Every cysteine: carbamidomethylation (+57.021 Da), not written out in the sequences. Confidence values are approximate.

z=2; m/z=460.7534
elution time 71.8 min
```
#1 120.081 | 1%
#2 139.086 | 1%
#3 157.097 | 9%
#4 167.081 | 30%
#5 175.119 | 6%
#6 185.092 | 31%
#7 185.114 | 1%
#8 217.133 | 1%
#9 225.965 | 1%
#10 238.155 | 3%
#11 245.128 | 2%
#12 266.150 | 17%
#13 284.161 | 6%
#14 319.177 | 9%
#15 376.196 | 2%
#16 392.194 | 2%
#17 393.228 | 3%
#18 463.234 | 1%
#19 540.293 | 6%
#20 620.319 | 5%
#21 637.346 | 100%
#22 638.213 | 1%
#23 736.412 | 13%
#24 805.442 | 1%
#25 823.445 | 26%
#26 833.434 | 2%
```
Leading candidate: PSVPFFAR
Estimated confidence: 0.99
PTMs: none
Monoisotopic mass: 919.4916 Da
Mass error: +0.7 ppm
Matched intensity: 97%
Neutral mass: 919.492 Da
Cleavage: one end was not made by the enzyme
Peak annotations: y5 at 637.35, b2 at 185.09, b2-H2O at 167.08, y7 at 823.45, b3-H2O at 266.15, y6 at 736.41, y5++ at 319.18, a2 at 157.10, b3 at 284.16, y1 at 175.12, y4 at 540.29, y5-NH3 at 620.32, y3 at 393.23, internal-PF at 245.13, internal-PFF at 392.19, y3-NH3 at 376.20, internal-PFFA at 463.23, imm. F at 120.08, internal-PF-CO at 217.13, y7-H2O at 805.44

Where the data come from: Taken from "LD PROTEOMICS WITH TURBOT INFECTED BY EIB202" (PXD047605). Sample origin: Scophthalmus maximus. Experimental condition: material: liver lipid droplets; time: 48 hours post-injection; treatment: PBS injection (control). Enzyme used for proteolysis: trypsin. Fragment spectra were generated by HCD and measured on Q Exactive HF.